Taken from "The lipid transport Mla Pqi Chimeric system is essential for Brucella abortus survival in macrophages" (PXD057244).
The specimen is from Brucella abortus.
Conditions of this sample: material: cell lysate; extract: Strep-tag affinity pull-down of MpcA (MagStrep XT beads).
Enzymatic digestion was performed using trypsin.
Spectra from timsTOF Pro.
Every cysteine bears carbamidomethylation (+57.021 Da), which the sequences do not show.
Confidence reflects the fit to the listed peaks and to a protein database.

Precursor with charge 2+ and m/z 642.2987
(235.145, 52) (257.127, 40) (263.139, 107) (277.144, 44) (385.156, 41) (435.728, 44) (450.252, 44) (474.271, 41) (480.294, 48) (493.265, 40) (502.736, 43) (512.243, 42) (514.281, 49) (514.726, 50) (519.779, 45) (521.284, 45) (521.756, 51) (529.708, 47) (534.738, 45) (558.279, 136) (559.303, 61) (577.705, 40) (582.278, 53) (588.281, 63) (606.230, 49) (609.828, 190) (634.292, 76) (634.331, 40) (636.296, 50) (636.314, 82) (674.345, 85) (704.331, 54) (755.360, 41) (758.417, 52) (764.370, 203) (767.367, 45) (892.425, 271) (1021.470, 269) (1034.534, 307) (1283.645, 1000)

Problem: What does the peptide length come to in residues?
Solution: 10 residues.

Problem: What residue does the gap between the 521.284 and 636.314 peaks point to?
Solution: That is a gap of 115.030, so it matches aspartate (D) (residue mass 115.027).

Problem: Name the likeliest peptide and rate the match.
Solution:
1. VYEQQDAFQR | probable

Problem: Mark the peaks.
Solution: 235.145 [a2], 263.139 [b2], 450.252 [y3], 521.284 [y4], 636.314 [y5], 764.370 [y6], 892.425 [y7], 1021.470 [y8]

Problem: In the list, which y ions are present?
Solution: y3, y4, y5, y6, y7 and y8.